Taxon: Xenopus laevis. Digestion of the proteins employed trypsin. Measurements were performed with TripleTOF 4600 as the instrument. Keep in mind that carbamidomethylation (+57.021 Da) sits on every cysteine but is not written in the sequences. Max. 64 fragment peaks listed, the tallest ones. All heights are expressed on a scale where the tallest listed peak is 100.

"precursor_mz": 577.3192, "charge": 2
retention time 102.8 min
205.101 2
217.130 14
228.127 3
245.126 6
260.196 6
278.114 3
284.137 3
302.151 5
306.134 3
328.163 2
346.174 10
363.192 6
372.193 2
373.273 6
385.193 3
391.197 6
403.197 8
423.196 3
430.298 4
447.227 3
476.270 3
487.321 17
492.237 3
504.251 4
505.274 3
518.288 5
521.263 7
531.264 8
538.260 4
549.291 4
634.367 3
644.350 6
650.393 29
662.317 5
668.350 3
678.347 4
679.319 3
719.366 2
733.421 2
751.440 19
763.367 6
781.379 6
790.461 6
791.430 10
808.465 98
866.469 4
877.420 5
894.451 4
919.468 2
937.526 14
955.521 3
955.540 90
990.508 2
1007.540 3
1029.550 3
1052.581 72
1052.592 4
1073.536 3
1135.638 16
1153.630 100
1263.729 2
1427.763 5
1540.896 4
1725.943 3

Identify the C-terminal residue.
K, that is, lysine.

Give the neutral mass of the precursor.
1152.624 Da, from (m/z − 1.00728) × 2.

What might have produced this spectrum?
- TPFGTYGGLLK (0.99)

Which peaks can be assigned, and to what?
y2+ at 260.196; int(YGG) at 278.114; int(PFG) at 302.151; b3-H2O+ at 328.163; b3+ at 346.174; b4-H2O+ at 385.193; int(YGGL) at 391.197; b4+ at 403.197; y4+ at 430.298; y5+ at 487.321; b5+ at 504.251; y10-NH3++ at 518.288; y6+ at 650.393; y7-H2O+ at 733.421; y7+ at 751.440; y8-H2O+ at 790.461; y8-NH3+ at 791.430; y8+ at 808.465; b9+ at 894.451; y9-H2O+ at 937.526; y9+ at 955.521; b10+ at 1007.540; y10+ at 1052.581; p+ at 1153.630

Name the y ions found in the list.
y2, y4, y5, y6, y7, y8, y9 and y10.

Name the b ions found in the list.
b3, b4, b5, b9 and b10.

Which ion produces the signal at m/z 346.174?
At m/z 346.174: b3+, corresponding to the first 3 residues (TPF), charge 1+.